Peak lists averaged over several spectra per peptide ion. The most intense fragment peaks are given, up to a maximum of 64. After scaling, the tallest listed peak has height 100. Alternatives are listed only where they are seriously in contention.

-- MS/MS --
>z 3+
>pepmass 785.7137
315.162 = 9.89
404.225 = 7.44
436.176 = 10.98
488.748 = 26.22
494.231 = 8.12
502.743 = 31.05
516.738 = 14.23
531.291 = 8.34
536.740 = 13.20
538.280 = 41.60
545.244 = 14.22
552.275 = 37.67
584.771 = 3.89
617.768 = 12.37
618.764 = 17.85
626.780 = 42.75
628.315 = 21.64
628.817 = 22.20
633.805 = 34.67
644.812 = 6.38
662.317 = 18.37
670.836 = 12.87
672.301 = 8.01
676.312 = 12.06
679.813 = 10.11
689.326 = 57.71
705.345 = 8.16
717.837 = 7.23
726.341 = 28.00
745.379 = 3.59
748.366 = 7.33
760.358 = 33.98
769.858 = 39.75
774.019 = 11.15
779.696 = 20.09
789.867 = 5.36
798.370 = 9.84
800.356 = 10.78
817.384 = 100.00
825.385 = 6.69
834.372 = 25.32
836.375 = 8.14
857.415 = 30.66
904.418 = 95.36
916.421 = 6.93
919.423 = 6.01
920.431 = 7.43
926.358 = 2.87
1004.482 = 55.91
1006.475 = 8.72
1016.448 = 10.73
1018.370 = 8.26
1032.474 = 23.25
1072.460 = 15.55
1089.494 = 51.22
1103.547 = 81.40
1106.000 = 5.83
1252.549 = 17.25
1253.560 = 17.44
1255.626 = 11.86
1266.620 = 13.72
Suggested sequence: GGIFRPDNFVYGQSGAGNNWAK (secure)
Theoretical neutral mass: 2354.1192 Da; Matched intensity: 77%; Order not shown by the fragments: G1-R5, P6-N8, G17-N18, W20-K22
Assignments:
y3: 404.225
internal YGQS: 436.176
b9-NH3(2+): 494.231
b9(2+): 502.743
y10(2+): 516.738
b5: 531.291
y11-NH3(2+): 536.740
y11(2+): 545.244
b10(2+): 552.275
y12-H2O(2+): 617.768
y12(2+): 626.780
b11(2+): 633.805
b12(2+): 662.317
y6-NH3: 672.301
y13(2+): 676.312
y6: 689.326
b13-NH3(2+): 717.837
b13(2+): 726.341
y7: 760.358
b14(2+): 769.858
precursor-H2O(3+): 779.696
b15-NH3(2+): 789.867
b15(2+): 798.370
y8-NH3: 800.356
y8: 817.384
b16-NH3(2+): 825.385
b8: 857.415
y9: 904.418
b18(2+): 919.423
b9: 1004.482
y10: 1032.474
y11-NH3: 1072.460
y11: 1089.494
b10: 1103.547
y12: 1252.549
y12 iso1: 1253.560
b11: 1266.620

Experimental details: This one is from Zea mays. Dissociation method: CID.